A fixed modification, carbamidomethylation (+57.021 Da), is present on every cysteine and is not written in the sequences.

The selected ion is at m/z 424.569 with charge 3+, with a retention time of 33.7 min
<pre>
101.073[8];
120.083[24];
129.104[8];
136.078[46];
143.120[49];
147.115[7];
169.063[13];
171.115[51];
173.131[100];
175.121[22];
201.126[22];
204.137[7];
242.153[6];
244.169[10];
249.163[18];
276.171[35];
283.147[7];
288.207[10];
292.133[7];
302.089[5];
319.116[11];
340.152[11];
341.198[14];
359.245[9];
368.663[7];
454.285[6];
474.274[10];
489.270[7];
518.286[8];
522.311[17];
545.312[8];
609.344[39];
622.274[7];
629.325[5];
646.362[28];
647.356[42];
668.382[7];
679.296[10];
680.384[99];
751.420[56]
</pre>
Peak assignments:
147.115	y1
204.137	y2
341.198	y3
454.285	y4
668.382	y6
129.104	y1-H2O
489.270	y10-H2O 2+
249.163	a2
101.073	Imm-Q
136.078	Imm-Y
Peptide call: LYQAGADVIHGK 90%
Matched intensity: 15%; Bonds covered: 5 of 11; From protein: Ribonuclease J (rnjA, A0A1D2KE14); Organism: Brochothrix thermosphacta

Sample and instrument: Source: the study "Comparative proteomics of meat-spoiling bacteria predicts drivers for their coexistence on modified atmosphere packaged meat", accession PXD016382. Sample conditions: material: bacterial cells; medium: meat simulation medium; time: exponential growth phase. Digest: trypsin. MS2 spectra: HCD, acquired on Q Exactive HF-X.